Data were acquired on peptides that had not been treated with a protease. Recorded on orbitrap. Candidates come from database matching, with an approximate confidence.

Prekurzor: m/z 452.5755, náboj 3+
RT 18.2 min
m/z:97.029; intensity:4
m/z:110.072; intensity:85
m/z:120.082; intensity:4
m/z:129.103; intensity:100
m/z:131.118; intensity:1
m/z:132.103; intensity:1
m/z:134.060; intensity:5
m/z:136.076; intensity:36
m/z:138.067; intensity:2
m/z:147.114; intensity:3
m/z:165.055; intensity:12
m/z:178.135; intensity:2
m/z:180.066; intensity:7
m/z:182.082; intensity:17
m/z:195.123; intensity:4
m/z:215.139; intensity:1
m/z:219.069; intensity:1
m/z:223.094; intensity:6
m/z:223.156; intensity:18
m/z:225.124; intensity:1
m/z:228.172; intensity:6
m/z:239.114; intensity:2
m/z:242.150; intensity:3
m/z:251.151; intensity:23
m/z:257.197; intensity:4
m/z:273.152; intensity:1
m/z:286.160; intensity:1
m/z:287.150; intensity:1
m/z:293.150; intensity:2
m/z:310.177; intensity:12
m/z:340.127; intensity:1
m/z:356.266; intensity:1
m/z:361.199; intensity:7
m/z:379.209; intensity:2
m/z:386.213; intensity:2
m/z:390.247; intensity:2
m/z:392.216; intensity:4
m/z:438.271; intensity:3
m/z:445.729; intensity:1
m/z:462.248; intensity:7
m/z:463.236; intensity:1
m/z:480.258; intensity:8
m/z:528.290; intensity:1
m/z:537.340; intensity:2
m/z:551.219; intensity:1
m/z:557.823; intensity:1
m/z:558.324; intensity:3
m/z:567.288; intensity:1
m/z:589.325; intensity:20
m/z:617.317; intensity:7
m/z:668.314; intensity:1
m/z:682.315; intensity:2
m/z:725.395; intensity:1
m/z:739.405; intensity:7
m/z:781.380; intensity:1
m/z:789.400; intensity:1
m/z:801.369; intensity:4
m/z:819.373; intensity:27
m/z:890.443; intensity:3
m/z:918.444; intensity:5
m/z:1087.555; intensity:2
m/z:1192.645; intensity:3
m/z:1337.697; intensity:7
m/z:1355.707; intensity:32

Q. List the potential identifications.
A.
#1 HLQTHSDVKKY	confident, 99%

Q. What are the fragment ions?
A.
110.072 → Imm-H
136.076 → Imm-Y
1355.707 → p+
819.373 → b(7)+
251.151 → b(2)+
589.325 → a(5)+
223.156 → a(2)+
182.082 → y(1)+
310.177 → y(2)+
480.258 → b(4)+
462.248 → b(4)-H2O+
361.199 → b(3)-H2O+
739.405 → y(6)+
617.317 → b(5)+
228.172 → VK internal
918.444 → b(8)+
257.197 → KK internal
801.369 → b(7)-H2O+
438.271 → y(3)+
242.150 → LQ internal
537.340 → y(4)+
293.150 → y(2)-NH3+
379.209 → b(3)+
239.114 → TH internal
1087.555 → y(9)-H2O+
340.127 → HSD internal
356.266 → VKK internal
463.236 → b(4)-NH3+